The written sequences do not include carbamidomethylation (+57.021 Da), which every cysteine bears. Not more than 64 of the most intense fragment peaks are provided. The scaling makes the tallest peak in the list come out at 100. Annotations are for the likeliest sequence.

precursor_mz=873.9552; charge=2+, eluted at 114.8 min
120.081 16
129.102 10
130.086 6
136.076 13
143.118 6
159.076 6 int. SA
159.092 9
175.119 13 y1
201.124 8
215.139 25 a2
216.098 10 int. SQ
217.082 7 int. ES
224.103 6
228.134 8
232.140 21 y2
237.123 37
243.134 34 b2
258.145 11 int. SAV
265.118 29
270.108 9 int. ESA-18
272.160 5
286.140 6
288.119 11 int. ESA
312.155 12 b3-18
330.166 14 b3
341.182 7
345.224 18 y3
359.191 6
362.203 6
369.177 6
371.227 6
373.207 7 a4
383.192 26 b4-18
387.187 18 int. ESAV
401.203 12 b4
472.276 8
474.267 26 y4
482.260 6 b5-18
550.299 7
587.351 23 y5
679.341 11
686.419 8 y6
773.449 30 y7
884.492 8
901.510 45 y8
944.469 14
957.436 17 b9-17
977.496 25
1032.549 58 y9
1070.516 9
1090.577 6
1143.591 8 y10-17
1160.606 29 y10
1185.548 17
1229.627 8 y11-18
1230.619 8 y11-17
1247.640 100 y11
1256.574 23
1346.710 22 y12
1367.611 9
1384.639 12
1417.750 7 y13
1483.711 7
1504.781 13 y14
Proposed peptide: IESAVSQMQSVIELGR
How sure: 99%
Calculated mass: 1745.8982 Da; Mass error: -1.3 ppm; Bonds covered: 14 of 15; Measured neutral mass: 1745.896 Da; Order not shown by the fragments: I1-E2
Apparently also in the isolation window: TYVQADIYDEFVER (2+), giving b2 265.12, y4 550.30, y5 679.34, y8 1070.52, y9 1185.55, y10 1256.57, y11 1384.64, y12 1483.71

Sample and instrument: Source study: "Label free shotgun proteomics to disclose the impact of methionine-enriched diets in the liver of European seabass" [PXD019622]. The sample under study is from Dicentrarchus labrax. Sample conditions: material: liver; time: 85 days of feeding. The protein sample was treated with trypsin for digestion. Instrument of acquisition: Q Exactive.